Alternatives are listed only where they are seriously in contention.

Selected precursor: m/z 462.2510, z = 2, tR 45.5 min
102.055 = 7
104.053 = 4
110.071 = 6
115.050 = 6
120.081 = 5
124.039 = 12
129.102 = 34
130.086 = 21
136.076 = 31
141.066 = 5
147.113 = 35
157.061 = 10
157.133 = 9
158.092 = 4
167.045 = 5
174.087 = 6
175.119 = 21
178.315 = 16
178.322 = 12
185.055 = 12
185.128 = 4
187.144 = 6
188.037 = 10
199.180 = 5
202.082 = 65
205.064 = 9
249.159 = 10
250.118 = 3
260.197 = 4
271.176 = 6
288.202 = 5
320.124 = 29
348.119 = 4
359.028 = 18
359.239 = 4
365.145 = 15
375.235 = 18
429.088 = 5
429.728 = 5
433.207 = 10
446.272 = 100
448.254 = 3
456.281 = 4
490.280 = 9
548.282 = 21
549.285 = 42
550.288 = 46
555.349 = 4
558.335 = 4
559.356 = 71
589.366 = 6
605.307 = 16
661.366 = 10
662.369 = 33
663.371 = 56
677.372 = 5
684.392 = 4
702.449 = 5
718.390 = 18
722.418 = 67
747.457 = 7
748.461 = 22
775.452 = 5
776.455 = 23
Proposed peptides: {"SNYLASLR": "very high"}
Bonds covered: 6 of 7 | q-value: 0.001
Peak labels: y4 (446.27) | y5 (559.36) | y6 (722.42) | b2 (202.08) | immonium Y (136.08) | y1 (175.12) | y3 (375.24) | b3 (365.15) | b2-NH3 (185.06) | a2 (174.09) | y2-NH3 (271.18) | y2 (288.20) | y1-NH3 (158.09) | b3-NH3 (348.12)

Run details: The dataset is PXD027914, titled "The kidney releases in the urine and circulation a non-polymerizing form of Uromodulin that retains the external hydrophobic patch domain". Conditions of this sample: organism: Homo sapiens; method: Orbitrap Fusion Lumos, trypsin digest, EThcD. The peptides result from digestion with trypsin. Precursors were fragmented using HCD.